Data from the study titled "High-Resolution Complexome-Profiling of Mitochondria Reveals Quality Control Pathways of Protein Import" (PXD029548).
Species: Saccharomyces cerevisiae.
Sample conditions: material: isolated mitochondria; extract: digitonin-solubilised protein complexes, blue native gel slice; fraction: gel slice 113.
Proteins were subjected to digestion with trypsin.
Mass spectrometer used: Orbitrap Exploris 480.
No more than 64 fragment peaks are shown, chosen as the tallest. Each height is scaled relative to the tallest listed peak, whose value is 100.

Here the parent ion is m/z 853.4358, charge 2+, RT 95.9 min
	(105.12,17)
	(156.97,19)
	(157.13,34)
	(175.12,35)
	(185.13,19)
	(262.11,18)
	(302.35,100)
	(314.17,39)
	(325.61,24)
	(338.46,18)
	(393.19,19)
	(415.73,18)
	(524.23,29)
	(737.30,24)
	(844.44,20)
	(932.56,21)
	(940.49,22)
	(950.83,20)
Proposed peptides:
#1 AIEILRDEIEMSMR | 90%
Monoisotopic mass: 1704.8539 Da
Precursor error: +1.9 ppm
Intensity explained: 44%
Bond coverage: 6 of 13
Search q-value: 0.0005
Protein: L-lactate dehydrogenase (cytochrome) (CYB2, P00175)
Location: 530-543
Precursor neutral mass: 1704.857 Da
Residues whose order the peaks leave open: A1-I2, I4-E8, I9-E10, S12-M13
Peak identities:
y1 +R: 175.12
y3 +SM: 393.19
y4 +M: 524.23
b2 +AI: 185.13
b3 +E: 314.17
b8: 940.49
a2: 157.13
precursor-H2O 2+: 844.44